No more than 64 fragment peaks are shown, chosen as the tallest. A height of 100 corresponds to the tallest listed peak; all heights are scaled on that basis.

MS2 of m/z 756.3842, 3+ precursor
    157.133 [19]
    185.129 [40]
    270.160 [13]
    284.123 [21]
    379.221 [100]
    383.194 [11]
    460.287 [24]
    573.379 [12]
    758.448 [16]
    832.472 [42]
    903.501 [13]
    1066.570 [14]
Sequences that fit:
1) ALAPADVAESEFYAGW[Oxidation]IALTR, 40%
2) anything else, 60%
Neutral mass: 2266.131 Da
Assigned peaks: y4 = 460.29, y5 +I = 573.38, y7 +GW[Oxidation] = 832.47, y8 +A = 903.50, y9 +Y = 1066.57, b2 +AL = 185.13, y6-H2O^2+ = 379.22, a2 = 157.13, PAD internal = 284.12, PADV internal = 383.19

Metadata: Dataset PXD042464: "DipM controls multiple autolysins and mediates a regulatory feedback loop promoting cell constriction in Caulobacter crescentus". The biological source of the sample is Caulobacter vibrioides. Sample details: strain: NA1000 derivative; material: cells; extract: anti-FLAG co-immunoprecipitation after formaldehyde crosslinking. The digestion used trypsin. Instrument and fragmentation method: Q Exactive Plus, HCD.